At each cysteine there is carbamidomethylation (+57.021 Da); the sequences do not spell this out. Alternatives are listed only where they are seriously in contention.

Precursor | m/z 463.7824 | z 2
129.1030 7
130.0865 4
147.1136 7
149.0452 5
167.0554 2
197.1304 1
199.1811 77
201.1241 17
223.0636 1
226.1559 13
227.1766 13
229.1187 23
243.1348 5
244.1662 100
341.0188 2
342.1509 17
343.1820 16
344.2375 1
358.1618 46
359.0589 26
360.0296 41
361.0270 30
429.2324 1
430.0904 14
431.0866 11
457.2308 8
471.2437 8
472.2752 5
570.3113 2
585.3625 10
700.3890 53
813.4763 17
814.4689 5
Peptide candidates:
- LLDIEVPK (confident, 99%)
PTMs: none
Precursor mass error: +2.0 ppm
Explained intensity: 70%
Cleavages seen: 6 of 7
Organism: Brucella abortus
Residues whose order the peaks leave open: E5-V6
Annotation:
129.1030 7 y1-H2O
130.0865 4 y1-NH3
147.1136 7 y1
149.0452 5 unassigned
167.0554 2 unassigned
197.1304 1 internal-VP
199.1811 77 a2
201.1241 17 internal-LD-CO
223.0636 1 unassigned
226.1559 13 y2-H2O
227.1766 13 b2
229.1187 23 internal-LD
243.1348 5 internal-IE
244.1662 100 y2
341.0188 2 unassigned
342.1509 17 unassigned
343.1820 16 unassigned
344.2375 1 unassigned
358.1618 46 internal-DIE
359.0589 26 unassigned
360.0296 41 unassigned
361.0270 30 unassigned
429.2324 1 unassigned
430.0904 14 unassigned
431.0866 11 unassigned
457.2308 8 internal-DIEV
471.2437 8 internal-LDIE
472.2752 5 y4
570.3113 2 unassigned
585.3625 10 y5
700.3890 53 y6
813.4763 17 y7
814.4689 5 unassigned

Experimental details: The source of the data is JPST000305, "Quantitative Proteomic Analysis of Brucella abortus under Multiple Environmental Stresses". Taxonomy: Brucella abortus. The sample: strain: 104-M; material: cells. The protease used was trypsin. The mass spectrometer was Q Exactive.